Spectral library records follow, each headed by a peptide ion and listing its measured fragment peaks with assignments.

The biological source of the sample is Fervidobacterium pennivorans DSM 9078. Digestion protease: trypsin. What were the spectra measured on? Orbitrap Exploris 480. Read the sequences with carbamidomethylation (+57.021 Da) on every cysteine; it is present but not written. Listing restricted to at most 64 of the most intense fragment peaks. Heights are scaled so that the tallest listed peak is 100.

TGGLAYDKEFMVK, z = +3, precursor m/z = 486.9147
120.081 46 imm. F
129.102 100 y1-H2O
130.065 8
130.086 36 y1-NH3
131.081 36 a2
136.076 64 imm. Y
143.118 31
147.113 61 y1
159.076 31 b2
159.091 26
171.113 23
173.092 10
175.119 12
183.149 14
185.164 9
187.107 8
199.180 77
201.123 11
207.112 14
211.144 10
213.159 12
216.097 20 b3
226.544 63
226.575 12
227.113 15
227.175 15
228.134 38 int. GGL
242.150 8 int. GLA
243.145 8
246.182 21 y2
249.160 9
271.177 7
276.155 8
299.172 11 int. GGLA
301.185 9
365.183 11
373.181 8
377.219 7 y3
389.240 8
416.224 54
431.734 9
489.267 15
524.288 9 y4
530.262 10 y8²⁺
560.301 14
565.781 23 y9²⁺
635.331 18
646.349 9
653.330 11 y5
679.340 16 y12²⁺
679.845 16 y12²⁺ 13C
745.411 25
746.388 42
748.417 11
781.427 16 y6
793.418 11
859.482 10
885.384 7
896.455 28 y7
913.413 8
981.473 7
1059.513 21 y8
1112.507 8
1130.550 18 y9
Est. probability: 99%

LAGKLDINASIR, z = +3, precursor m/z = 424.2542
120.081 100
120.092 6
128.082 7
129.066 6
129.102 88
130.065 15
130.087 9
136.076 86
143.118 7
147.113 11
157.133 21 a2
158.093 13 y1-NH3
175.119 61 y1
183.150 11
185.129 8 b2
186.124 15
197.130 8
200.140 6
201.124 6
207.112 34
214.155 6 a3
215.139 28
219.149 15
226.118 22
226.553 45
229.155 8
233.130 7
235.109 12
240.099 8
242.150 6 b3
243.136 7
258.109 8
274.188 22
288.203 10 y2
302.187 6
306.165 11
340.160 12
341.716 23
342.218 25
375.237 7 y3
403.232 6
416.238 6
441.213 8
446.271 10 y4
472.289 17
474.282 7
506.321 9
506.811 8
512.588 8
517.272 16
517.349 11
545.308 8
560.313 12 y5
585.370 22
605.269 13
640.342 9
673.394 11 y6
682.425 12
683.427 12
687.454 17
788.469 27
789.446 13
901.515 21 y8
925.438 6
Est. probability: 99%

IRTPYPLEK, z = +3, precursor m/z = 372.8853
120.081 20
126.055 5
129.055 11
129.102 48 y1-H2O
130.086 18 y1-NH3
136.075 23 imm. Y
147.113 36 y1
171.077 6
173.128 10
175.118 16
183.149 22
186.124 15 b3²⁺
187.144 24
189.087 22
197.128 5
198.639 10
199.180 16
201.124 8
204.135 5
211.143 19
212.637 15
215.139 14
217.082 39
220.652 100
226.561 22
234.651 8 b4²⁺
240.135 8
243.134 6
243.650 26 y4²⁺
244.164 10
246.182 9
253.166 9 b2-NH3
258.145 32 y2-H2O
270.194 13 b2
276.155 24 y2
285.010 13
286.010 23
287.007 20
302.184 23
327.212 18
330.164 11
340.187 19 int. PLE
343.247 9 a3
355.070 13
356.071 23
357.068 26
371.240 55 b3
375.231 6
389.240 15 y3
428.255 6
486.293 51 y4
490.280 6
500.244 14
501.796 7
516.316 7
517.315 13
527.322 5
529.383 16
560.341 24
603.360 13 a5
630.405 6
631.356 16 b5
673.424 21
786.507 14
Est. probability: 99%